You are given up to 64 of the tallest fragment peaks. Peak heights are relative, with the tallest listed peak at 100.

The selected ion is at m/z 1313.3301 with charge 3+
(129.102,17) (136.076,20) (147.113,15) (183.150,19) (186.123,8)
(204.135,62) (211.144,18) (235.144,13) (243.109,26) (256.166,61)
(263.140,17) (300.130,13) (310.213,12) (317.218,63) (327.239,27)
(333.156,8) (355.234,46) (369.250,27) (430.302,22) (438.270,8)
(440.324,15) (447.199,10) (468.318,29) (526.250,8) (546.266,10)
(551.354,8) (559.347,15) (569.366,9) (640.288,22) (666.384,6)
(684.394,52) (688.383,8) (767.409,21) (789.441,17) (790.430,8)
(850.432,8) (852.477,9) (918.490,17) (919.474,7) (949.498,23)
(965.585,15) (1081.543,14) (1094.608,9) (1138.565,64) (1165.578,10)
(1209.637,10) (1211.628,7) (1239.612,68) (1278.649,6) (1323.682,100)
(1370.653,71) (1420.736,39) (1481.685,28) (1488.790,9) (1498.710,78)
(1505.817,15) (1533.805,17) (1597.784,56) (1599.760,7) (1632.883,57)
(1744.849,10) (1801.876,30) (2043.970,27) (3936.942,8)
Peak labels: y1 = 147.11, y2 = 204.14, y3 = 317.22, y4 = 430.30, y5 = 559.35, y6 = 688.38, y7 = 789.44, y9 = 1081.54, y10 = 1138.57, y11 = 1239.61, y12 = 1370.65, y13 = 1498.71, y14 = 1597.78, y15 = 1744.85, y16 = 1801.88, y18 = 2043.97, b3 = 256.17, b4 = 355.23, b5 = 468.32, b6 = 569.37, b7 = 684.39, b9 = 852.48, b11 = 1094.61, b12 = 1209.64, b13 = 1323.68, b14 = 1420.74, b15 = 1533.81, b16 = 1632.88, y2-H2O = 186.12, y13-NH3 = 1481.69, b6-H2O = 551.35, b7-H2O = 666.38, a2 = 129.10, a4 = 327.24, a5 = 440.32, a15 = 1505.82, int PI-CO = 183.15, int PI = 211.14, int VY-CO = 235.14, int NQ = 243.11, int VY = 263.14, int NQG = 300.13, int PIV = 310.21, int QGF = 333.16, int GVVI = 369.25, int NQGF = 447.20, int PALED = 526.25, imm. Y = 136.08
First choice: VGVVITDPALEDNPIVYVNQGFVQMTGYETEEILGK 0.99
PTMs: none; Monoisotopic mass: 3936.9707 Da; Mass error: -0.6 ppm; Matched intensity: 88%; Cleavages seen: 28 of 35; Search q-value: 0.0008; Species: Bacillus subtilis

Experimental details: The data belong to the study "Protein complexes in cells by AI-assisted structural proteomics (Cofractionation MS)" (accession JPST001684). The sample comes from Bacillus subtilis subsp. subtilis str. 168. Experimental condition: strain: 168. Protein digestion was performed with trypsin. Mass spectrometer used: Q Exactive.